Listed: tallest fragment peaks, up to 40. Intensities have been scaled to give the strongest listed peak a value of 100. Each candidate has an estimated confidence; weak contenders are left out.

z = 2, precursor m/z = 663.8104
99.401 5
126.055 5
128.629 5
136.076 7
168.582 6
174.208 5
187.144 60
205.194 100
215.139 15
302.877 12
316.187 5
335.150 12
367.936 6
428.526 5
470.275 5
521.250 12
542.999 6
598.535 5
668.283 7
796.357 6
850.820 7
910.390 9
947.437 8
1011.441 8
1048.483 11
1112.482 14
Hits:
- TLTTNQM(+15.99)SVC(+57.02)R	99%
Modifications: oxidation on M7 and carbamidomethylation on C10; Formula: C51H91N17O20S2; Mass error: -0.4 ppm; Cleavages seen: 6 of 10; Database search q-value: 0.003; Neutral mass: 1325.606 Da; Residues the ladder does not order: T1-L2, N5-Q6, S8-V9, C10-R11
Matched peaks: [(335.150, "y2 +C(+57.02)R"), (521.250, "y4 +SV"), (668.283, "y5 +M(+15.99)"), (910.390, "y7 +NQ"), (1011.441, "y8 +T"), (1112.482, "y9 +T"), (215.139, "b2 +TL"), (316.187, "b3 +T"), (947.437, "y8-CH4SO"), (1048.483, "y9-CH4SO"), (187.144, "a2")]

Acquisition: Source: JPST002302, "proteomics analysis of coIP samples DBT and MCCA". Sampled organism(s): Mus musculus. Sample details: treatment: IgG control pull-down. Enzyme: trypsin. Setup: Q Exactive, HCD.